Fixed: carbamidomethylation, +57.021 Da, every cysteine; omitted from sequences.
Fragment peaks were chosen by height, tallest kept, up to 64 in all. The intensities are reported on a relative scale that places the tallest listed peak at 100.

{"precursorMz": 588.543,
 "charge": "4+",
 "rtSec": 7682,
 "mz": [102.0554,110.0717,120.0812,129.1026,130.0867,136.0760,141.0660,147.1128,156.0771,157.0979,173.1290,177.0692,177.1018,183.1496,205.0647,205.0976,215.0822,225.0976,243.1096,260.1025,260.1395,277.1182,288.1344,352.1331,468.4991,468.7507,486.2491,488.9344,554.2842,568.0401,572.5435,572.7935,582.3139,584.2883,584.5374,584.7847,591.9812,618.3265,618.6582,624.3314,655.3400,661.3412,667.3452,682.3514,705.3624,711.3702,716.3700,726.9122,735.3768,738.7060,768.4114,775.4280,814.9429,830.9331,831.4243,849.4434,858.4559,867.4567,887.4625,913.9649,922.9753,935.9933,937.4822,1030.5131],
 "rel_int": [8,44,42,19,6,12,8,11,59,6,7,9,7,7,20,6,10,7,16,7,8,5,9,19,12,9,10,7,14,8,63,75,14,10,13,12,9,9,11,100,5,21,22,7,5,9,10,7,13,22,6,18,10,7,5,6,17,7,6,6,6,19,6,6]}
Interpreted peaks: y1+ (156.0771), y2+ (243.1096), y9++ (486.2491), y15++ (830.9331), y15+++ (554.2842), y16++ (887.4625), y16+++ (591.9812), y17++ (935.9933), y17+++ (624.3314), y18+++ (667.3452), y19+++ (716.3700), y20+++ (735.3768), b2+ (205.0647), b3+ (352.1331), y2-H2O+ (225.0976), y13-NH3++ (705.3624), b2-CH4SO+ (141.0660), b3-CH4SO+ (288.1344), a2+ (177.0692), prec-CH4SO++++ (572.5435), prec-NH3++++ (584.2883), internal GF-CO (177.1018), internal GF (205.0976), internal FE (277.1182), E immonium (102.0554), H immonium (110.0717), F immonium (120.0812), Y immonium (136.0760), prec-CH4SO++++ M+1 (572.7935), prec-NH3++++ M+1 (584.5374), prec-NH3++++ M+2 (584.7847)
Candidates:
1. M(+15.99)GFEPLAYRGLETGSREVVSH (90%)
Mods: oxidation on M1
Formula: C102H159N29O33S
Theoretical neutral mass: 2350.1376 Da
Intensity explained: 68%
Bond coverage: 9 of 20
Species: Homo sapiens
Observed mass: 2350.143 Da
Stretches of unproven order: A7-E12, T13-V19

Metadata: Sample origin: Homo sapiens. Recorded for this sample: method: Q Exactive, LC-MS/MS. Fragmentation was done with HCD.